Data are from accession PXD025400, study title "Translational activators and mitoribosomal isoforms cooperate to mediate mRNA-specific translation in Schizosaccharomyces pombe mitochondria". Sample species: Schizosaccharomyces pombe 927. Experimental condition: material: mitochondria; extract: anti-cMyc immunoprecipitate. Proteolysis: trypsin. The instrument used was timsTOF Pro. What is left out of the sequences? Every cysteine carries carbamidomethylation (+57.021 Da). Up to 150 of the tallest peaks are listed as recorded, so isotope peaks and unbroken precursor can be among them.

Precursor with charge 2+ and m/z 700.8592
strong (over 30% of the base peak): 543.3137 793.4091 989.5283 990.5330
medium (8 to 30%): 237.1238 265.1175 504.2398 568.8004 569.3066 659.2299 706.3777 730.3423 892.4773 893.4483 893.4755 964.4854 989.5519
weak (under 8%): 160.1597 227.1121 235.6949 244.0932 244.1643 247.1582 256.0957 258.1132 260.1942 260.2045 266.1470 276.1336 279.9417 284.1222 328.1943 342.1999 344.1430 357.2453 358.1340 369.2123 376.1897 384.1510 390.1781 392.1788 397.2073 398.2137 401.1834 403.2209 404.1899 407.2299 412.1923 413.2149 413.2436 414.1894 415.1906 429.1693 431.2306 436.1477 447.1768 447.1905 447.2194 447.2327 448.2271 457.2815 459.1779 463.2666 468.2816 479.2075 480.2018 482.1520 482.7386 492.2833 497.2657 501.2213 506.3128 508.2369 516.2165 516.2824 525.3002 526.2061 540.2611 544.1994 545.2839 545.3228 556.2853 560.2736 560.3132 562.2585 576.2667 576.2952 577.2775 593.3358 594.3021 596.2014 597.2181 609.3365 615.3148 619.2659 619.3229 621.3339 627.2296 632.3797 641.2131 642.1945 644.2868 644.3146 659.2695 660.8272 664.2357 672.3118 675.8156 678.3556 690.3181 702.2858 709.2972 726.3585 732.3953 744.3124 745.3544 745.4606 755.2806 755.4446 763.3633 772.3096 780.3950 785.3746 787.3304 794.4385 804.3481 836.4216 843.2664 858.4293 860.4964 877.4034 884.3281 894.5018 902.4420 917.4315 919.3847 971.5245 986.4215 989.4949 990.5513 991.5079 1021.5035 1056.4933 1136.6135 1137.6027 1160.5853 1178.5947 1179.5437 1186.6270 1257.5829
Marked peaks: 260.1942 (y2); 543.3137 (y5); 706.3777 (y6); 793.4091 (y7); 397.2073 (y7^2); 892.4773 (y8); 989.5283 (y9); 568.8004 (y10^2); 265.1175 (b2); 525.3002 (y5-H2O); 971.5245 (y9-H2O); 237.1238 (a2); 284.1222 (int. PAD); 431.2306 (int. FPVS); 447.1905 (int. YPAD); 615.3148 (int. PVSYPA); 569.3066 (y10^2 iso1); 990.5330 (y9 iso1)
Top hit: TYFPVSYPADIK
Certainty: secure
Mods: none
Molecular formula: C68H97N13O19
Monoisotopic mass: 1399.7024 Da
Precursor mass error: +1.1 ppm
Bond coverage: 7 of 11
From protein: Uncharacterized protein PB1E7.11c (SPAPB1E7.11c, Q9C0Z8)
Protein positions: 40-51
Species: Schizosaccharomyces pombe
Precursor neutral mass: 1399.704 Da
Order taken from the database: T1-Y2, P8-D10, I11-K12